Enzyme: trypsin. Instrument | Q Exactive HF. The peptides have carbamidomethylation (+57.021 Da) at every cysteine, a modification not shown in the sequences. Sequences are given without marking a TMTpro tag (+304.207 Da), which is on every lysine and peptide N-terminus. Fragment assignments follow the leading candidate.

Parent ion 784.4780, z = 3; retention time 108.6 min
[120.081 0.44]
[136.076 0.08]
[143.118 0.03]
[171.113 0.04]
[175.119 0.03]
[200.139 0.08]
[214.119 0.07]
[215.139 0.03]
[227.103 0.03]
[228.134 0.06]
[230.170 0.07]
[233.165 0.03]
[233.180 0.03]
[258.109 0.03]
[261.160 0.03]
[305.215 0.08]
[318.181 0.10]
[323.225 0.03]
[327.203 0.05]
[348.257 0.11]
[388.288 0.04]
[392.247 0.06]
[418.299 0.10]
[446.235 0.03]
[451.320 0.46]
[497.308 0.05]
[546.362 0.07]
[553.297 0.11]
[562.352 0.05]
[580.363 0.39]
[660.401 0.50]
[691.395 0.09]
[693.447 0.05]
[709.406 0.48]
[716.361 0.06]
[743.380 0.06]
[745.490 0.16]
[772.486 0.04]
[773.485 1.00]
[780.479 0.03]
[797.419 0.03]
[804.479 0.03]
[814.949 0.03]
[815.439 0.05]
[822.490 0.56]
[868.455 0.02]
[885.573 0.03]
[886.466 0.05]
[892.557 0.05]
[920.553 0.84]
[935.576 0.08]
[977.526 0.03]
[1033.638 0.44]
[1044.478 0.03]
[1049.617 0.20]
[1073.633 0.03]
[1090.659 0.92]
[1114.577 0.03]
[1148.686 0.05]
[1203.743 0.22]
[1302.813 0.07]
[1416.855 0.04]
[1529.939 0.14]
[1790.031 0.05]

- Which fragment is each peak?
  [(451.320, "y1+"), (580.363, "y2+"), (709.406, "y3+"), (822.490, "y4+"), (935.576, "y5+"), (1049.617, "y6+"), (1148.686, "y7+"), (418.299, "b1+"), (546.362, "b2+"), (660.401, "b3+"), (773.485, "b4+"), (920.553, "b5+"), (1033.638, "b6+"), (1090.659, "b7+"), (1203.743, "b8+"), (1302.813, "b9+"), (1416.855, "b10+"), (1529.939, "b11+"), (562.352, "y2-H2O+"), (691.395, "y3-H2O+"), (804.479, "y4-H2O+"), (1073.633, "b7-NH3+"), (745.490, "a4+"), (892.557, "a5+"), (143.118, "LG-CO internal"), (171.113, "LG internal"), (200.139, "NI-CO internal"), (214.119, "VN internal"), (228.134, "NI internal"), (233.165, "IF-CO internal"), (261.160, "IF internal"), (318.181, "FLG internal"), (327.203, "LVN internal"), (120.081, "imm F"), (305.215, "tag ion")]

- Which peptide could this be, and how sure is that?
  LQNIFLGLVNIIEEK
Estimated confidence: 0.99